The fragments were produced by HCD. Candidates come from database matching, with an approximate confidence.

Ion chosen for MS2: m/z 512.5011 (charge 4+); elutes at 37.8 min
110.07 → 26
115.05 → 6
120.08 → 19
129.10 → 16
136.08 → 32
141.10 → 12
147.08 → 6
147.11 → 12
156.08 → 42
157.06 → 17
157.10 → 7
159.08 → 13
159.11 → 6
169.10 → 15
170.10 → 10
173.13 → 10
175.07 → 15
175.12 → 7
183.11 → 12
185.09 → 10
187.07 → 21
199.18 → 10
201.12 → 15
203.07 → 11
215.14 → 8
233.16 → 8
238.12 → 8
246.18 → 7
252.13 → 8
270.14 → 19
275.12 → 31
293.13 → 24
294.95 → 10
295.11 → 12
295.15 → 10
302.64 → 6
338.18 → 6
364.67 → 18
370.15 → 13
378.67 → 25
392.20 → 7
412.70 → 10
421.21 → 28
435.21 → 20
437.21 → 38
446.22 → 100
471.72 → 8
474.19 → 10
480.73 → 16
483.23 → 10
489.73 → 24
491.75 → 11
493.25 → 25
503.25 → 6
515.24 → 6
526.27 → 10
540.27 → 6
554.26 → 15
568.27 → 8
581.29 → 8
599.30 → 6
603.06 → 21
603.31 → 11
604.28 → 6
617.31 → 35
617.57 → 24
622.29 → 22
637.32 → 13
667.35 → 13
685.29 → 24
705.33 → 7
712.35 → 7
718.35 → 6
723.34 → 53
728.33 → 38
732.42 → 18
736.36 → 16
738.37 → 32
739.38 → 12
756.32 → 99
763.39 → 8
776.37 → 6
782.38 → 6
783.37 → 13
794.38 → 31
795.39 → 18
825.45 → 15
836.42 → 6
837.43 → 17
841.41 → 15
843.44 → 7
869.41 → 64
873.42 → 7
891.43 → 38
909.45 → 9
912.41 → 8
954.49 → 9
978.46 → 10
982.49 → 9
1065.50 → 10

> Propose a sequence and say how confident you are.
SDDRPNALLSSPATETVHH [high]

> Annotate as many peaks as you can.
156.08 -> y1; 293.13 -> y2; 392.20 -> y3; 493.25 -> y4; 622.29 -> y5; 723.34 -> y6; 794.38 -> y7; 891.43 -> y8; 446.22 -> y8(2+); 978.46 -> y9; 489.73 -> y9(2+); 1065.50 -> y10; 203.07 -> b2; 474.19 -> b4; 685.29 -> b6; 756.32 -> b7; 378.67 -> b7(2+); 869.41 -> b8; 435.21 -> b8(2+); 982.49 -> b9; 491.75 -> b9(2+); 275.12 -> y2-H2O; 604.28 -> y5-H2O; 302.64 -> y5-H2O(2+); 705.33 -> y6-H2O; 776.37 -> y7-H2O; 873.42 -> y8-H2O; 437.21 -> y8-H2O(2+); 480.73 -> y9-H2O(2+); 637.32 -> y12-H2O(2+); 370.15 -> b7-NH3(2+); 483.23 -> b9-NH3(2+); 175.07 -> a2; 728.33 -> a7; 841.41 -> a8; 954.49 -> a9; 141.10 -> internal-PA-CO; 157.10 -> internal-SP-CO; 169.10 -> internal-PA; 173.13 -> internal-LS-CO; 183.11 -> internal-LS-H2O; 185.09 -> internal-SP; 201.12 -> internal-LS; 252.13 -> internal-PAT-H2O; 270.14 -> internal-PAT; 338.18 -> internal-TVH; 599.30 -> internal-PATETV; 110.07 -> Imm-H

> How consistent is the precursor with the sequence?
m/z calculated: 512.5014. Resulting error: -0.7 ppm.